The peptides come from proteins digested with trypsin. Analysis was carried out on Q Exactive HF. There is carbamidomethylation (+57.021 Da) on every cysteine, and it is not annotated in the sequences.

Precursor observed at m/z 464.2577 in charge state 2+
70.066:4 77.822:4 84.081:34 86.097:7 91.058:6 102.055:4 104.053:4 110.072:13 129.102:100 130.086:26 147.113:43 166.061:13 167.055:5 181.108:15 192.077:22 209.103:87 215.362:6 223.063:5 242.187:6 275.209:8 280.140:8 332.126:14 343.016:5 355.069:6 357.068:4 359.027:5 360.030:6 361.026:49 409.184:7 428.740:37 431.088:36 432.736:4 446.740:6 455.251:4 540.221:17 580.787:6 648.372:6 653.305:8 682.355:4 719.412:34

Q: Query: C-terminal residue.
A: K, that is, lysine.

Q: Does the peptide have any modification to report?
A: No reportable modification.

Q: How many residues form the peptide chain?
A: Length: 8 residues.

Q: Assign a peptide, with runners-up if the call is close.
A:
* AHAEMLKK (99%)

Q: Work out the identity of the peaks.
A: 147.11 is y1 | 275.21 is y2 | 648.37 is y5 | 719.41 is y6 | 428.74 is y7 2+ | 209.10 is b2 | 280.14 is b3 | 409.18 is b4 | 540.22 is b5 | 653.31 is b6 | 129.10 is y1-H2O | 130.09 is y1-NH3 | 181.11 is a2 | 455.25 is p-H2O 2+ | 242.19 is internal LK | 332.13 is internal AEM | 84.08 is Imm-K-NH3 | 86.10 is Imm-L/I | 102.06 is Imm-E | 104.05 is Imm-M | 110.07 is Imm-H